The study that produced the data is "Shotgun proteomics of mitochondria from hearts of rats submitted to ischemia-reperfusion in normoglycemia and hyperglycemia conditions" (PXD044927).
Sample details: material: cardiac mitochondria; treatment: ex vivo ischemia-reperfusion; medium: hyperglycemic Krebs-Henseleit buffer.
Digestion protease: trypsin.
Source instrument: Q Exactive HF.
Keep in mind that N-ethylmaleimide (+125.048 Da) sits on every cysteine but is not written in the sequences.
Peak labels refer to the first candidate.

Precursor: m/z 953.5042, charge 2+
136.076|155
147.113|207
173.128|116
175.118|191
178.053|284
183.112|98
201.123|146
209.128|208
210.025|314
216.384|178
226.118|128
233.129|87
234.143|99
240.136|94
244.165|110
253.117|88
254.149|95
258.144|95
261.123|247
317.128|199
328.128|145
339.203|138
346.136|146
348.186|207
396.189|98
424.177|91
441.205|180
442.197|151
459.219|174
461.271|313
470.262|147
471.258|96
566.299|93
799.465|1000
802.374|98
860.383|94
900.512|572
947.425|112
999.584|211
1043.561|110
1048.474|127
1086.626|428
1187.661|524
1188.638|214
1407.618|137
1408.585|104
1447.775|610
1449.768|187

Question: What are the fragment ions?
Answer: 147.113 is y1 | 234.143 is y2 | 348.186 is y3 | 461.271 is y4 | 799.465 is y7 | 900.512 is y8 | 999.584 is y9 | 1187.661 is y11 | 1447.775 is y13 | 201.123 is b2 | 258.144 is b3 | 459.219 is b5 | 183.112 is b2-H2O | 240.136 is b3-H2O | 441.205 is b5-H2O | 802.374 is b8-H2O | 173.128 is a2 | 226.118 is internal PQ | 233.129 is internal PY-CO | 261.123 is internal PY | 339.203 is internal PQI | 346.136 is internal SGSN | 136.076 is immonium Y

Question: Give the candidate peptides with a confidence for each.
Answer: LSGSNPYTSVTPQIINSK [0.99]

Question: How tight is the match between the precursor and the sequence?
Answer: Calculation gives m/z 953.4995, hence an error of +5.0 ppm.

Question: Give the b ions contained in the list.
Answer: b2, b3 and b5.

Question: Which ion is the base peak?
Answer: m/z 799.465: y7, the last 7 residues (PQIINSK), charge 1+.

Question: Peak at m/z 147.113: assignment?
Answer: That peak, m/z 147.113, is y1: the last residue (K), charge 1+.